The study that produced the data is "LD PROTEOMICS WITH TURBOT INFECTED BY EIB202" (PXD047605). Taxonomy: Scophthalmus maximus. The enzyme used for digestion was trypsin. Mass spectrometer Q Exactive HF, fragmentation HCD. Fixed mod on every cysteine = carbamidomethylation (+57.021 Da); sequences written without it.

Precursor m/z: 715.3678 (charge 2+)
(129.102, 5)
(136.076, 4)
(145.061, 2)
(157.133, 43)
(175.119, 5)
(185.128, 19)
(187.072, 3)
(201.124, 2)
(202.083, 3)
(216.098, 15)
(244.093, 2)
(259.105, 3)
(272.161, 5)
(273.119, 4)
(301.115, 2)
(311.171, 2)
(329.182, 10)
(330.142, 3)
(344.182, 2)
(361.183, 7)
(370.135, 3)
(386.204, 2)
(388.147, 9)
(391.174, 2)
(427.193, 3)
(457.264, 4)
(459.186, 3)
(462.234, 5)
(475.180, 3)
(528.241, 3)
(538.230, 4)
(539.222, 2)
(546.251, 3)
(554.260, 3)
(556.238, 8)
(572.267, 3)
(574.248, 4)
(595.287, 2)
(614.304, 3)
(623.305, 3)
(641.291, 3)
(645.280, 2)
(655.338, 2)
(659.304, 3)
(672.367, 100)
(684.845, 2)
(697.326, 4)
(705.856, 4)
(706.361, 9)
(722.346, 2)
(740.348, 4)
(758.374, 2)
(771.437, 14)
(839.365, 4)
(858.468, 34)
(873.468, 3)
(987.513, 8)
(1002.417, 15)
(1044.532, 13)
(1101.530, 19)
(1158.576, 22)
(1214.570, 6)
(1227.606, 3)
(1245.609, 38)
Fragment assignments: int. SG = 145.061, a2 = 157.133, y1 = 175.119, b2 = 185.128, int. GE = 187.072, int. IS = 201.124, int. SGG = 202.083, int. GGE = 244.093, int. SGGG = 259.105, b3 = 272.161, int. GGGE = 301.115, b4-18 = 311.171, b4 = 329.182, y3 = 361.183, b5 = 386.204, y4 = 462.234, b7-18 = 554.260, b7 = 572.267, y13-18(2+) = 614.304, y13(2+) = 623.305, b8-18 = 641.291, y6-17 = 655.338, b8 = 659.304, y6 = 672.367, precursor-18(2+) = 706.361, b9 = 758.374, y7 = 771.437, y8 = 858.468, y9 = 987.513, y10 = 1044.532, y12 = 1158.576, y13-18 = 1227.606, y13 = 1245.609
Match: AISGGGESVPLTGER - 0.99
Modifications: none | Formula: C59H100N18O23 | Calculated monoisotopic mass: 1428.7209 Da | Matched intensity: 72% | Order not fixed by the main ion series: A1-I2, P10-L11, G13-E14